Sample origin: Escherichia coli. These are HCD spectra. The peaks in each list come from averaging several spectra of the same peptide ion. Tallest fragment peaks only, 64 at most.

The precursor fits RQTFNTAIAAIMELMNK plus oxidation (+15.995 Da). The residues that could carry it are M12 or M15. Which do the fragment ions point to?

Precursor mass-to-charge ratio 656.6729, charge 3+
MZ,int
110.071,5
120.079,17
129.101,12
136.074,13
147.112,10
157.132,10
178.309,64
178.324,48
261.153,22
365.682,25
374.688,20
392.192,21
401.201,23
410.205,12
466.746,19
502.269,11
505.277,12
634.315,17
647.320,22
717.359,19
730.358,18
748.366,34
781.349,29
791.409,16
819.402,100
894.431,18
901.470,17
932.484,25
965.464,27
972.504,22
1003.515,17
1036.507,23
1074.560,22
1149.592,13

The modification resides on M12; written in full, RQTFNTAIAAIM(ox)ELMNK. A modification at M12 accounts for y3 at 392.192, y4 at 505.277 and y5 at 634.315, whereas one at M15 does not.

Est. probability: 0.99
Assignments: 819.402 b7, 748.366 b6, 781.349 y6, 965.464 y8, 932.484 b8, 365.682 b6-H2O++, 401.201 b7-H2O++, 1036.507 y9, 261.153 y2, 972.504 y9-CH4SO, 1074.560 b10, 647.320 b5, 392.192 y3, 374.688 b6++, 466.746 b8++, 717.359 y6-CH4SO, 894.431 y7, 730.358 b6-H2O, 120.079 F immonium, 1003.515 b9, 634.315 y5, 901.470 y8-CH4SO, 791.409 a7, 1149.592 y10, 410.205 b7++, 505.277 y4, 129.101 y1-H2O, 502.269 b9++, 147.112 y1